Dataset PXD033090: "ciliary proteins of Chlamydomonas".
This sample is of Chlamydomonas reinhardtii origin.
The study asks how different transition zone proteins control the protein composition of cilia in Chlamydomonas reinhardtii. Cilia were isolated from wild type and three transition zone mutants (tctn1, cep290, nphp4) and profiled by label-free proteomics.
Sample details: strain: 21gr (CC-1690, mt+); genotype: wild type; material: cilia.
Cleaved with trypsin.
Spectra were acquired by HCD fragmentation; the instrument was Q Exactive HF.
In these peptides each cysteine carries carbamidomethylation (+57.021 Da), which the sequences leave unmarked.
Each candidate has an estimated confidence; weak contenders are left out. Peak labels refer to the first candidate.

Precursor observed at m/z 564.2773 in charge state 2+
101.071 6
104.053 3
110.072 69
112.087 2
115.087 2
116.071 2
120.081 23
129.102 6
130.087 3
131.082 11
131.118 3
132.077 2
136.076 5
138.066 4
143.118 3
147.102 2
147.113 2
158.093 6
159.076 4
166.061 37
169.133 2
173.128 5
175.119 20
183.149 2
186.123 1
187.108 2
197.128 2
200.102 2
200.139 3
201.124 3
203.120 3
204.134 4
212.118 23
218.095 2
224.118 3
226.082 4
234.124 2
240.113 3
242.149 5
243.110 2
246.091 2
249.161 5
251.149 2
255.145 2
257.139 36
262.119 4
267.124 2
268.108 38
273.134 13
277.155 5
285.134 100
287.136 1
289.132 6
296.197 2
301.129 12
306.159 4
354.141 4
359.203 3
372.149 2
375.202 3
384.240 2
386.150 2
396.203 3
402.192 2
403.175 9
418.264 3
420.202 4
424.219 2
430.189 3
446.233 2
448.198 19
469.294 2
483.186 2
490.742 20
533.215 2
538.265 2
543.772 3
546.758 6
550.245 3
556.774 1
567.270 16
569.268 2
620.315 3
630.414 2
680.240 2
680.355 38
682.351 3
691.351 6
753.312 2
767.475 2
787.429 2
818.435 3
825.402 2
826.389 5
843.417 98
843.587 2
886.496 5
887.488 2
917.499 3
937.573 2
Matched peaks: 175.119 [y1], 306.159 [y2], 420.202 [y3], 567.270 [y4], 680.355 [y5], 843.417 [y6], 490.742 [y7^2], 285.134 [b2], 448.198 [b3], 158.093 [y1-NH3], 289.132 [y2-NH3], 402.192 [y3-H2O], 403.175 [y3-NH3], 550.245 [y4-NH3], 826.389 [y6-NH3], 267.124 [b2-H2O], 430.189 [b3-H2O], 257.139 [a2], 218.095 [internal NM-CO], 234.124 [internal FN-CO], 246.091 [internal NM], 249.161 [internal YL-CO], 262.119 [internal FN], 273.134 [internal HY-CO], 277.155 [internal YL], 301.129 [internal HY], 375.202 [internal LFN], 538.265 [internal YLFN], 104.053 [imm. M], 110.072 [imm. H], 112.087 [imm. R-NH3], 120.081 [imm. F], 136.076 [imm. Y]
Likeliest peptide: FHYLFNMR [almost certain]
Mods: none; Mass error: +1.6 ppm; Neutral mass: 1126.540 Da